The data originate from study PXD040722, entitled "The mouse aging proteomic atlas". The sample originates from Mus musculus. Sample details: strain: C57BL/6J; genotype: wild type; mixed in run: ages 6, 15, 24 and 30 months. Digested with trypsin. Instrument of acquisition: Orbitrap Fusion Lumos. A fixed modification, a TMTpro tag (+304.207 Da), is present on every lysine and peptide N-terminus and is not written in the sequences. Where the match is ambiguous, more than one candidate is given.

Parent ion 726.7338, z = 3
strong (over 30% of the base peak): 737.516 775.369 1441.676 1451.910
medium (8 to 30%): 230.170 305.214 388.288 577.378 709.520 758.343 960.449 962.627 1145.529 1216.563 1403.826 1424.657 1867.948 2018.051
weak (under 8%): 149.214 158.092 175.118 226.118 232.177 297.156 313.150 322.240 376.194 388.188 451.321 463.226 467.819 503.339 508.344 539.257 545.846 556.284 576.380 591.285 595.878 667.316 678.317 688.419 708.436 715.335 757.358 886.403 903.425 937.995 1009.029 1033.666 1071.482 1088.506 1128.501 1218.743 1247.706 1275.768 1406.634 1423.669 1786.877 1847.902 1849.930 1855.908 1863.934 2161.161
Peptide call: KPQAGQGQPSQSGSGR, 0.99
Modified residues: only the fixed ones
Elemental formula: C78[13C]14H154N26[15N]4O30
Error: -0.1 ppm
Share of listed intensity explained: 60%
Cleavages seen: 12 of 15
Protein's organism: Mus musculus
Neutral mass: 2177.180 Da
Peaks accounted for:
1441.676 y15
775.369 y8
737.516 b1
960.449 y10
1145.529 y12
1216.563 y13
305.214 tag ion
709.520 a1
1403.826 b8
1424.657 y15-NH3
962.627 b3
758.343 y8-NH3
463.226 y5
175.118 y1
1218.743 b6
1033.666 b4
678.317 y7
376.194 y4
1423.669 y15-H2O
903.425 y9
591.285 y6
1088.506 y11
545.846 b5++
1275.768 b7
313.150 internal-QPS
226.118 internal-PQ
297.156 internal-PQA
1128.501 y12-NH3
388.188 y8++
757.358 y8-H2O
158.092 y1-NH3
539.257 internal-PQAGQG
1071.482 y11-NH3
886.403 y9-NH3